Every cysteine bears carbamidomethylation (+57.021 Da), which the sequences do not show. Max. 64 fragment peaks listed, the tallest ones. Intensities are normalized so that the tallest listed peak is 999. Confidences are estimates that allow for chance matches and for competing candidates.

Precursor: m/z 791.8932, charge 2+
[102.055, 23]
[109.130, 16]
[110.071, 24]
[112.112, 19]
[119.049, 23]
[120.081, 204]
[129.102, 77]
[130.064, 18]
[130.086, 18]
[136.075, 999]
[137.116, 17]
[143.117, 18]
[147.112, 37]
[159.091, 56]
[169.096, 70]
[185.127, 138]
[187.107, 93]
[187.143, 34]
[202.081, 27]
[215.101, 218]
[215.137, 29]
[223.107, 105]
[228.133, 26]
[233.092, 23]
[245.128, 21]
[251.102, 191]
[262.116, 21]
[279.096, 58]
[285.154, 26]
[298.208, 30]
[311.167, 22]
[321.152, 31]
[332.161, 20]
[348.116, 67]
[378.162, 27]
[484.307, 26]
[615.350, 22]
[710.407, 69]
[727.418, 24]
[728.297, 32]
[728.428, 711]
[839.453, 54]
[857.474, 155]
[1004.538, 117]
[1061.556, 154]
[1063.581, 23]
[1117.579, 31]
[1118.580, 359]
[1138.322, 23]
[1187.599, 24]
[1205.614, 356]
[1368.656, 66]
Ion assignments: y1 185.127, y2 298.208, y4 484.307, y6 728.428, y7 857.474, y8 1004.538, y9 1061.556, y10 1118.580, y11 1205.614, y12 1368.656, b2 215.101, b3 378.162, y6-H2O 710.407, y7-H2O 839.453, y11-H2O 1187.599, a2 187.107, internal SGG 202.081, internal YS-CO 223.107, internal YS-H2O 233.092, internal PF 245.128, internal YS 251.102, internal GGF 262.116, internal DY 279.096, internal PFS 332.161, imm. E 102.055, imm. F 120.081, imm. Y 136.075
Top hit: VDYSGGFEPFSVLR[+10.0083]
Probability: 99%
Elemental formula: C67[13C]6H105N13[15N]4O22 | Theoretical neutral mass: 1581.7703 Da | Precursor error: +1.0 ppm | Matched intensity: 85% | Bonds covered: 10 of 13

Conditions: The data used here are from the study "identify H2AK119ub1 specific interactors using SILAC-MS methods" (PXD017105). The sample under study is from Homo sapiens. Digested with trypsin. Mass spectrometer: Q Exactive. Fragmentation method: HCD.